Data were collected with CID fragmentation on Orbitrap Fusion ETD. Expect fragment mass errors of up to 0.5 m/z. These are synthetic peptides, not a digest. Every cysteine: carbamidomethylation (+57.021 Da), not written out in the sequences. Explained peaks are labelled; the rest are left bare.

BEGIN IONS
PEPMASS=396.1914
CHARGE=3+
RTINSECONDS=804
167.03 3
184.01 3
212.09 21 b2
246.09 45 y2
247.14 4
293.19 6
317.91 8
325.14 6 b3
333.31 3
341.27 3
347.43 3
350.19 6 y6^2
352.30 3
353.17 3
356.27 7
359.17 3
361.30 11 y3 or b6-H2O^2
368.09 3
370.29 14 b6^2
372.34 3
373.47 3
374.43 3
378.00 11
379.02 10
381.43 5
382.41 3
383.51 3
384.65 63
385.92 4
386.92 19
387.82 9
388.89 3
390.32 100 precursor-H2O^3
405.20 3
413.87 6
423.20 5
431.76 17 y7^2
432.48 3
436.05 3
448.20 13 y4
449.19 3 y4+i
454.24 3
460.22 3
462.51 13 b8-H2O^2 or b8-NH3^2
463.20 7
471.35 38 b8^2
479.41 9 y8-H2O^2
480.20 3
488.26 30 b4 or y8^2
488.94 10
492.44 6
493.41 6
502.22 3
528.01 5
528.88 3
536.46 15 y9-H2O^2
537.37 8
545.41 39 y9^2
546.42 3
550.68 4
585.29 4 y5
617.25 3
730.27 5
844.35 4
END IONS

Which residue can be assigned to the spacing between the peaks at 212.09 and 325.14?
Gap 113.05: leucine or isoleucine (L/I), residue mass 113.08.

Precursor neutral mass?
1185.552 Da; that is (m/z − 1.00728) times 3.

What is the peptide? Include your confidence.
* PNIYNHSDAR (99%)

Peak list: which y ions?
y2, y4, y5, y6, y7 and y9.

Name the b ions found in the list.
b2, b3, b6 and b8.